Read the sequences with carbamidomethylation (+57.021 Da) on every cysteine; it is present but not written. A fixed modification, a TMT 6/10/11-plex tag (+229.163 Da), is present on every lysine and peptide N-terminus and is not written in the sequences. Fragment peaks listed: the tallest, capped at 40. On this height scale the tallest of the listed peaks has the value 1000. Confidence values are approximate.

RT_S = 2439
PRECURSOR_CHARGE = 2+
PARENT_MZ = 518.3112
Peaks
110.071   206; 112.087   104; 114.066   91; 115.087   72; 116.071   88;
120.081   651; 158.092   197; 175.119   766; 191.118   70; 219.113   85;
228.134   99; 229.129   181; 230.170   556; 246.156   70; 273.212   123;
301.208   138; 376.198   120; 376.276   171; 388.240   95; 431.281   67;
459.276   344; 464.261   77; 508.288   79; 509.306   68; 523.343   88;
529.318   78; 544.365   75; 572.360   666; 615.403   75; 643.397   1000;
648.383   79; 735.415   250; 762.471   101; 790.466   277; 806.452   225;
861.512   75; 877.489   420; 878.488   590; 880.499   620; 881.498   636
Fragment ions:
175.119 y1
246.156 y2
464.261 y4
648.383 y6
735.415 y7
301.208 b1
388.240 b2
459.276 b3
572.360 b4
643.397 b5
790.466 b6
158.092 y1-NH3
229.129 y2-NH3
376.198 y3-NH3
273.212 a1
431.281 a3
544.365 a4
615.403 a5
762.471 a6
509.306 prec-H2O^2
191.118 AF-CO internal
219.113 AF internal
112.087 imm(R-NH3)
120.081 imm(F)
230.170 whole tag
Peptide matches:
- ASALAFAR (prob. 0.99)
PTMs: only the fixed ones
Formula: C44[13C]4H79N12[15N]O12
Precursor mass error: +0.3 ppm
Explained intensity: 64%
Cleavages seen: 7 of 7
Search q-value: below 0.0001
Order not fixed by the main ion series: none

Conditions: The sample was sourced from Mus musculus. Protein digestion was performed with trypsin. MS2 spectra: HCD, acquired on Orbitrap Exploris 240.